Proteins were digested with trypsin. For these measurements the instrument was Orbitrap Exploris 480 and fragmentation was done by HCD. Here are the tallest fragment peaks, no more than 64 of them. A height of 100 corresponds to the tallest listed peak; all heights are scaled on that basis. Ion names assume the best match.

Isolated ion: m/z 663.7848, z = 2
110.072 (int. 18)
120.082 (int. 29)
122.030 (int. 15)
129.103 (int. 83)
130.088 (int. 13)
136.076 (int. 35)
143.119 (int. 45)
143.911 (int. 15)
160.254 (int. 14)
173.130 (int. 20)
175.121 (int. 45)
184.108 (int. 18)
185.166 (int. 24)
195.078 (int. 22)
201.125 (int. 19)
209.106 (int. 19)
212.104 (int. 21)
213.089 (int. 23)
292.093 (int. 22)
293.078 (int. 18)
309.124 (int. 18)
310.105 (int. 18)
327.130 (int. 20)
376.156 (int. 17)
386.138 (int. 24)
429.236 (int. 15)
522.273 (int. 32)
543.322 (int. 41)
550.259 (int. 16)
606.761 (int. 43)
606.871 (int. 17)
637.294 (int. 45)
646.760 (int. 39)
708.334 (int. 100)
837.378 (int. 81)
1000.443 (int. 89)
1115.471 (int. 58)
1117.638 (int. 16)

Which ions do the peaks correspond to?
y1 (175.121), y4 (522.273), y5 (637.294), y6 (708.334), y7 (837.378), y8 (1000.443), y9 (1115.471), y10^2+ (606.761), b2 (212.104), b3 (327.130), b2-NH3 (195.078), b3-H2O (309.124), b3-NH3 (310.105), a2 (184.108), PD internal (213.089), imm. F (120.082), imm. Y (136.076)

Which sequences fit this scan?
NPDYEADAFER
Reliability: 99%
Alternatives: none

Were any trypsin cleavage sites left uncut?
No missed sites.

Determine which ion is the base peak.
The peak at m/z 708.334 comes from y6, that is, the last 6 residues (ADAFER), charge 1+.

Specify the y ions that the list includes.
y1, y4, y5, y6, y7, y8, y9 and y10.